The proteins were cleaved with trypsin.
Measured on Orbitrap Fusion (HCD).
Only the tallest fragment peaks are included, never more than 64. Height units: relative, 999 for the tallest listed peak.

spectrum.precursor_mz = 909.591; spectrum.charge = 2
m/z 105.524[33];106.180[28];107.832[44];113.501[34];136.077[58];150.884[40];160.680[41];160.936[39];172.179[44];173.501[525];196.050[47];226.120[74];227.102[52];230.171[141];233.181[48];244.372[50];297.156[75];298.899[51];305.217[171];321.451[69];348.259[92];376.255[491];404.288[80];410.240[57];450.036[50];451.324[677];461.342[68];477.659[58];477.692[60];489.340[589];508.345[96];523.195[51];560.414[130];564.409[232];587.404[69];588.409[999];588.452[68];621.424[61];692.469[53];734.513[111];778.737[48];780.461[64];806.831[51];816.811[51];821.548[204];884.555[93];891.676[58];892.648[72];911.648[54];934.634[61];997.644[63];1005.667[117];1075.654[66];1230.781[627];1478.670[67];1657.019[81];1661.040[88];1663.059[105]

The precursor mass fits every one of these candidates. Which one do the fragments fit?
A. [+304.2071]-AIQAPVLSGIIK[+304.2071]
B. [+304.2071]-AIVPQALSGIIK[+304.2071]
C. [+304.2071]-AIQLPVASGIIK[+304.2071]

Choose B, [+304.2071]-AIVPQALSGIIK[+304.2071]. Match counts for b and y ions: 9 for A, 12 for B and 7 for C.

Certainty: 0.99
What each peak is: int. PQ at 226.120, int. PQA at 297.156, intact tag at 305.217, a1 at 348.259, b1 at 376.255, int. PQAL at 410.240, y1 at 451.324, a2 at 461.342, b2 at 489.340, a3 at 560.414, y2 at 564.409, b3 at 588.409, y4 at 734.513, y5 at 821.548, b6 at 884.555, y6 at 934.634, b7 at 997.644, y7 at 1005.667, y9 at 1230.781